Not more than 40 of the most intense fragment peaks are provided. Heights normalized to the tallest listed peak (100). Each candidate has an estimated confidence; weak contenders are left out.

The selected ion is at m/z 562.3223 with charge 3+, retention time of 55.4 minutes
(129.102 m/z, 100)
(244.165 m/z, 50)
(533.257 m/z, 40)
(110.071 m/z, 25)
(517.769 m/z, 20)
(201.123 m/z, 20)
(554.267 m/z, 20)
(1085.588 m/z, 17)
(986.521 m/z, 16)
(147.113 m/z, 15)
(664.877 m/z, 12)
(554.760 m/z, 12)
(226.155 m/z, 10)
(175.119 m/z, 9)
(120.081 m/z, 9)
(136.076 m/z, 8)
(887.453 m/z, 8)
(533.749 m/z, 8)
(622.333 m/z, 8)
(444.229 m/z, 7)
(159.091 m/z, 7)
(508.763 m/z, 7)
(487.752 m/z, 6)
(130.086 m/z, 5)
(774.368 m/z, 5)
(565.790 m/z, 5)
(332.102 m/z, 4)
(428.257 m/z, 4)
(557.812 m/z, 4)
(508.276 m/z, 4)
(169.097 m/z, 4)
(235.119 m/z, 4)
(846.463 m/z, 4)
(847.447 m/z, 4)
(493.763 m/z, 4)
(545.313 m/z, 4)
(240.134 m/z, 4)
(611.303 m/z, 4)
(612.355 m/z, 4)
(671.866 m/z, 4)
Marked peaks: y1 = 147.113, y2 = 244.165, y7²⁺ = 428.257, y9²⁺ = 545.313, y12²⁺ = 664.877, b10²⁺ = 565.790, b11²⁺ = 622.333, b12²⁺ = 671.866, y1-H2O = 129.102, y1-NH3 = 130.086, y2-H2O = 226.155, b5-NH3 = 508.276, a2 = 201.123, PAA internal = 240.134, PAAPHH internal = 611.303, immonium H = 110.071, immonium Y = 136.076
Suggested sequence: DIKPAAPHHYLVVPK (very high, 99%)
Precursor mass error: -0.6 ppm; Intensity explained: 56%; Cleavages seen: 8 of 14; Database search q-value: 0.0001; Protein match: Adenosine 5'-monophosphoramidase HINT3 (HINT3, Q2YDJ4); Protein positions: 76-90; Protein's organism: Bos taurus; Precursor neutral mass: 1683.945 Da

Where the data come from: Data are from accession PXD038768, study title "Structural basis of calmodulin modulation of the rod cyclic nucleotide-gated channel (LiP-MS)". Sample: Bos taurus. Sample details: material: rod outer segment membranes. Peptides were generated by digestion with trypsin. Peptides were fragmented with HCD and the spectra were recorded on Orbitrap Exploris 480.